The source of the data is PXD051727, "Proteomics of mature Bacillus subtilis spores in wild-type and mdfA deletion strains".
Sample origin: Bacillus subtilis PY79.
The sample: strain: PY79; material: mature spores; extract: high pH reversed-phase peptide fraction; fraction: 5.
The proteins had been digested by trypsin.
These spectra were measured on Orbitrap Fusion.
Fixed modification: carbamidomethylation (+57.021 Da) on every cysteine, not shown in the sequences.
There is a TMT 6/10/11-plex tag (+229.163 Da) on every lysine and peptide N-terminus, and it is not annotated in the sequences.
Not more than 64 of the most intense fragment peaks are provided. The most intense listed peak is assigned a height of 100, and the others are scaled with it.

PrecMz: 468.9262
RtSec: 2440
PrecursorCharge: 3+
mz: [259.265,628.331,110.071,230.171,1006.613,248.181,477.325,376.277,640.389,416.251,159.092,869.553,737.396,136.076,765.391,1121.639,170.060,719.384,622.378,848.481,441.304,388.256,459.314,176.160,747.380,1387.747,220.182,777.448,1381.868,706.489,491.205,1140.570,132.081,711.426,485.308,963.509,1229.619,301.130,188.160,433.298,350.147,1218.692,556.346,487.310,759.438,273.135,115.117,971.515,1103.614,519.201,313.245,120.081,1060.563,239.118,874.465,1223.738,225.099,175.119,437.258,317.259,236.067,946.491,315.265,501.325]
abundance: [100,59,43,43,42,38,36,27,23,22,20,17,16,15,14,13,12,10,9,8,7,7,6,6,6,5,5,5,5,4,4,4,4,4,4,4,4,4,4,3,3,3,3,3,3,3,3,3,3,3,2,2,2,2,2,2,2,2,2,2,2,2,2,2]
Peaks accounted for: 110.071 (imm H), 136.076 (imm Y), 159.092 (imm W), 230.171 (whole tag), 273.135 (int(HY-CO)), 301.130 (int(HY)), 350.147 (int(PN[Deamidated]H)), 376.277 (y1), 388.256 (a1), 416.251 (b1), 459.314 (y2-H2O), 477.325 (y2), 485.308 (a2), 622.378 (y3-H2O), 628.331 (b3), 640.389 (y3), 737.396 (a4), 747.380 (b4-H2O), 759.438 (y4-H2O), 765.391 (b4), 777.448 (y4), 874.465 (y5-H2O), 971.515 (y6-H2O)
Sequences that fit: {"WPN[Deamidated]HYTK": "confident"}
Modifications: deamidation on N3
Theoretical neutral mass: 1403.7603 Da
Precursor error: -2.5 ppm
Cleavages seen: 5 of 6
Protein match: Spore coat protein I (cotI, O34656)
Protein positions: 169-175
Protein's organism: Bacillus subtilis
Measured neutral mass: 1403.757 Da
Residues the ladder does not order: P2-N3